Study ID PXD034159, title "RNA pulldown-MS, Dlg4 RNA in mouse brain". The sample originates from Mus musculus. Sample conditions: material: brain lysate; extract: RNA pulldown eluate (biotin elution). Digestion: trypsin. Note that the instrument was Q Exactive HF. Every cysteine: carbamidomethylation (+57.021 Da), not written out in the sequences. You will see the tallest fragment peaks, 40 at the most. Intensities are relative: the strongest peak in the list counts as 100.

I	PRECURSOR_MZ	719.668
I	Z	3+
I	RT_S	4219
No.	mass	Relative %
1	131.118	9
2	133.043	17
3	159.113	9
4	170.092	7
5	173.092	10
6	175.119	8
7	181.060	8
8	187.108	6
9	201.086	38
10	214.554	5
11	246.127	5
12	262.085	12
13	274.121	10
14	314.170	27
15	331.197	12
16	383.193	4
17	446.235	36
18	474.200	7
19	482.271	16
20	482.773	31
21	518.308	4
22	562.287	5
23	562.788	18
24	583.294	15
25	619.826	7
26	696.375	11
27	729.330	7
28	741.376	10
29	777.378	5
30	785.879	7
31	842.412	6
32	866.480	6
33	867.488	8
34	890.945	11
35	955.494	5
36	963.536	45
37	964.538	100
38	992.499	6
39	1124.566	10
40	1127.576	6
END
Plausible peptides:
1. NM(+15.99)DPLNDN(+0.98)VATLLHQSSDR (confidence 45%)
2. NM(+15.99)DPLN(+0.98)DNVATLLHQSSDR (confidence 40%)
3. another sequence or form (confidence 15%)
These differ only in where the modification sits.
Protein match: Myosin-10 (Myh10, Q61879); Position in protein: 595-613; Organism: Mus musculus
Ion assignments for the first candidate:
175.119 → y1
729.330 → y6
842.412 → y7
955.494 → y8
1127.576 → y10
785.879 → y14++
890.945 → y16++
262.085 → b2